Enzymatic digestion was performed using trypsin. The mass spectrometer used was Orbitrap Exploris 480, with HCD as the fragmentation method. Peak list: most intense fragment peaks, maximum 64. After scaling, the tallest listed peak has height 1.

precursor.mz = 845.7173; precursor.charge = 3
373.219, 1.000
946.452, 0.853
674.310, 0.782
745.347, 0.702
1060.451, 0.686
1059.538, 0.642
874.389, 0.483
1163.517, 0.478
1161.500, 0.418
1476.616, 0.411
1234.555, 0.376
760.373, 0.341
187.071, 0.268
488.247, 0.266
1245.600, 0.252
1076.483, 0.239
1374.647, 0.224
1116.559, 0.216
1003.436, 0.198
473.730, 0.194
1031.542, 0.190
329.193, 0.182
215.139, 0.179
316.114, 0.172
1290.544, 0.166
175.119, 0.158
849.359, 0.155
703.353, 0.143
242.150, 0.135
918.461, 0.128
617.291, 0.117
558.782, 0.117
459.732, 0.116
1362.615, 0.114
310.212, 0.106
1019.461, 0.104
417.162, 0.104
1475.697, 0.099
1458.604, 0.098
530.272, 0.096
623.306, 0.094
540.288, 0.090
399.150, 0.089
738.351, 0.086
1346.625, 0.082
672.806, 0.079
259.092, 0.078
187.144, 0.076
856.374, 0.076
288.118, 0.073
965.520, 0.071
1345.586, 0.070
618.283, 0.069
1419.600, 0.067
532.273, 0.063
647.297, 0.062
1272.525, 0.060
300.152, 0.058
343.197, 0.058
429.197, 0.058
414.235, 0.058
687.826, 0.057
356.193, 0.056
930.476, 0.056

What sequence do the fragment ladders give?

Charge 3+ and m/z 845.7173 put the neutral mass of the precursor at 2534.130 Da.

Reading the y ions from the C-terminus, with water plus a proton (19.018) as the start:
y1 175.119: +156.101 = R
y3 373.219: +198.100 = a gap that could be P + T
y4 488.247: +115.028 = D
y5 617.291: +129.044 = E
y6 674.310: +57.019 = G
y7 745.347: +71.037 = A
y8 874.389: +129.042 = E
y9 1003.436: +129.047 = E
y10 1060.451: +57.015 = G
y11 1161.500: +101.049 = T
y12 1290.544: +129.044 = E
y(n) 1476.616: +186.072 = a gap that could be W, or A + D, or E + G
Delta mass, final y ion to intact peptide (MH+): 1058.52 = an unassigned stretch

From the N-terminus, the b series, with one proton (1.007) as its origin:
b(n) 329.193: +328.186 = an unassigned stretch
b(n) 540.288: +211.095 = a gap that could be N + P
b(n) 703.353: +163.065 = Y
b(n) 760.373: +57.020 = G
b(n) 946.452: +186.079 = W
b(n) 1059.538: +113.086 = L/I
b(n) 1116.559: +57.021 = G
b(n) 1245.600: +129.041 = E
b(n) 1374.647: +129.047 = E
b(n) 1475.697: +101.050 = T

The steps fix <gap 328.186><gap 211.095>YGWLGEETGEEAGED<gap 198.100>R, where a mass stands for residues that they leave open. Leu and Ile weigh the same, so both are written L.

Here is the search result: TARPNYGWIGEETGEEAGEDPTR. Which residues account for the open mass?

TAR accounts for the 328.186 gap (calc. 328.186).
PN accounts for the 211.095 gap (calc. 211.096).
PT accounts for the 198.100 gap (calc. 198.100).
Total: 2534.131 Da calculated, 2534.130 Da from the precursor.

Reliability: 0.99
Ion assignments: 175.119 [y1]; 187.071 [internal GE]; 259.092 [internal EE]; 288.118 [internal ETG]; 316.114 [internal GEE]; 329.193 [b3]; 356.193 [y3-NH3]; 373.219 [y3]; 399.150 [internal GEDP]; 417.162 [internal GEET]; 429.197 [internal IGEE]; 473.730 [b8++]; 488.247 [y4]; 530.272 [b9++]; 540.288 [b5]; 558.782 [b10++]; 617.291 [y5]; 623.306 [b11++]; 674.310 [y6]; 687.826 [b12++]; 703.353 [b6]; 738.351 [b13++]; 745.347 [y7]; 760.373 [b7]; 856.374 [y8-H2O]; 874.389 [y8]; 918.461 [a8]; 946.452 [b8]; 1003.436 [y9]; 1031.542 [a9]; 1059.538 [b9]; 1060.451 [y10]; 1116.559 [b10]; 1161.500 [y11]; 1245.600 [b11]; 1272.525 [y12-H2O]; 1290.544 [y12]; 1374.647 [b12]; 1458.604 [y14-H2O]; 1475.697 [b13]; 1476.616 [y14]
Probable co-eluting peptide: ITIQASGGLSDDEIDR (2+, m/z 845.42): 215.139 [b2]; 532.273 [y4]; 647.297 [y5]; 849.359 [y7]; 1019.461 [y9]; 1076.483 [y10]; 1163.517 [y11]; 1234.555 [y12]; 1362.615 [y13]